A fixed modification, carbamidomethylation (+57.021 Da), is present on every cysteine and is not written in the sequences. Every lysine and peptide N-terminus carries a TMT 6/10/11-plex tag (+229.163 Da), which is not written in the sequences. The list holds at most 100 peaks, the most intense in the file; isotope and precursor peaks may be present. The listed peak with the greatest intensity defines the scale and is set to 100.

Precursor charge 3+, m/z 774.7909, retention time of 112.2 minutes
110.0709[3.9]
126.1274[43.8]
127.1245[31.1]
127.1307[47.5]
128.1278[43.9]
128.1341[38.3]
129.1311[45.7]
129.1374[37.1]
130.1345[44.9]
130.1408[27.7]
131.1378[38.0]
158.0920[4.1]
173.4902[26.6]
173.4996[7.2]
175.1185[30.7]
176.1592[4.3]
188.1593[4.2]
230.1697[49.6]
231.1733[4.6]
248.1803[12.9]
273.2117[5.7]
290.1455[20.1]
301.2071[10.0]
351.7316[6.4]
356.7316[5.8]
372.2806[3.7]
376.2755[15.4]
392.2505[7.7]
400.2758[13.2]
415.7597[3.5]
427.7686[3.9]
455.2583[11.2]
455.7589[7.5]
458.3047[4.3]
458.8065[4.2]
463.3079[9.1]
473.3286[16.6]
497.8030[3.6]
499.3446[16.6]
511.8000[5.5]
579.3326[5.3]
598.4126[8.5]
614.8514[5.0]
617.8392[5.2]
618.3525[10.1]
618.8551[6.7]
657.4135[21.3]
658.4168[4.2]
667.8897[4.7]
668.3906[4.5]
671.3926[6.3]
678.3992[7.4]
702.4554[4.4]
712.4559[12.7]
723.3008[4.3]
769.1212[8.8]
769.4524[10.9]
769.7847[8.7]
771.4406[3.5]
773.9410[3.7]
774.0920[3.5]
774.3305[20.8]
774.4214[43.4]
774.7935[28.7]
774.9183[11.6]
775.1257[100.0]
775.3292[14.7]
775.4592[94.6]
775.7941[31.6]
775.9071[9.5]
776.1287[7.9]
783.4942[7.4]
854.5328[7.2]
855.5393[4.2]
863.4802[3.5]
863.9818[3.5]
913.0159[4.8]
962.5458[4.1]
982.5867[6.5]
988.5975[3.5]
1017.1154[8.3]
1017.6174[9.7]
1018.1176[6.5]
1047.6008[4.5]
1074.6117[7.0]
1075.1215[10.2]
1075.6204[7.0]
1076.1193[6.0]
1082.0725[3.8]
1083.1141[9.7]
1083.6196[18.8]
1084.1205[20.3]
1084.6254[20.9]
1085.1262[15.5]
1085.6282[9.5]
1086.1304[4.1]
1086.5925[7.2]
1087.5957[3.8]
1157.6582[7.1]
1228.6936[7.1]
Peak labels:
175.1185  y(1)
290.1455  y(2)
988.5975  y(6)
702.4554  b(2)
351.7316  b(2) 2+
415.7597  b(4) 2+
618.3525  b(7) 2+
667.8897  b(8) 2+
1017.1154  b(12) 2+
158.0920  y(1)-NH3
769.1212  p-NH3 3+
774.7935  p 3+
230.1697  cleaved tag
126.1274  reporter
127.1245  reporter
127.1307  reporter
128.1278  reporter
128.1341  reporter
129.1311  reporter
129.1374  reporter
130.1345  reporter
130.1408  reporter
131.1378  reporter
231.1733  cleaved tag 13C
618.8551  b(7) 2+ 13C
668.3906  b(8) 2+ 13C
769.4524  p-NH3 3+ 13C
769.7847  p-NH3 3+ 13C2
1017.6174  b(12) 2+ 13C
1018.1176  b(12) 2+ 13C2
Proposed sequence: KDAGIYEVILKDDR
Match confidence: 99%
Monoisotopic mass: 2321.3563 Da
Share of listed intensity explained: 43%
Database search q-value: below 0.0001
Precursor neutral mass: 2321.351 Da

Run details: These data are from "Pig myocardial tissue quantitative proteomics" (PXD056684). The sample was obtained from Sus scrofa domesticus. Conditions of this sample: strain: Large White; material: myocardial tissue. The enzyme used for digestion was trypsin. MS/MS on Orbitrap Fusion, fragmentation by HCD.